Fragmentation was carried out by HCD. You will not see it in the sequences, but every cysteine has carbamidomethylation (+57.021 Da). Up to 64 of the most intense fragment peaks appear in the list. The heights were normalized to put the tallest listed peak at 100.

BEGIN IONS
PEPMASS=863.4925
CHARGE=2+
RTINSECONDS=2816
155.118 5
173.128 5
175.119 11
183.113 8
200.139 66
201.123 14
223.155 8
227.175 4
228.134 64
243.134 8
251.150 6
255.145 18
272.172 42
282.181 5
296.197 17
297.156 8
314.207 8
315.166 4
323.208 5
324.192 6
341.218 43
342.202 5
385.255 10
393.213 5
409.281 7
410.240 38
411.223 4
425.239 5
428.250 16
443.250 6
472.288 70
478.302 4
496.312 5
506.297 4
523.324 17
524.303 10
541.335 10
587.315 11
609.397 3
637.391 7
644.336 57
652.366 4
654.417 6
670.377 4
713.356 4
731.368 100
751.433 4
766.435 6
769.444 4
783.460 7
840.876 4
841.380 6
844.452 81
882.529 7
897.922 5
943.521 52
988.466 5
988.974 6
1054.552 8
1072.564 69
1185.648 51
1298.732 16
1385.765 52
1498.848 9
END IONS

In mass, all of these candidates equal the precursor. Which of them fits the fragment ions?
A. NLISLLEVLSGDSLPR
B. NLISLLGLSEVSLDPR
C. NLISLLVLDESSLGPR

Answer: A
Matching b and y ions: 21 for A, 13 for B and 12 for C.

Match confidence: 99%
Assigned peaks:
internal IS-CO 173.128
y1 175.119
internal IS-H2O 183.113
a2 200.139
internal IS 201.123
internal LI 227.175
b2 228.134
internal LE 243.134
y2-NH3 255.145
y2 272.172
internal LIS-H2O 296.197
internal LIS 314.207
b3-H2O 323.208
b3-NH3 324.192
b3 341.218
internal LEV 342.202
y3 385.255
b4-H2O 410.240
b4-NH3 411.223
b4 428.250
internal SLLE 443.250
y4 472.288
b5-H2O 523.324
b5-NH3 524.303
b5 541.335
y5 587.315
b6-NH3 637.391
y6 644.336
b6 654.417
y7-H2O 713.356
y7 731.368
b7-NH3 766.435
b7 783.460
y8 844.452
b8 882.529
y9 943.521
y10-H2O 1054.552
y10 1072.564
y11 1185.648
y12 1298.732
y13 1385.765
y14 1498.848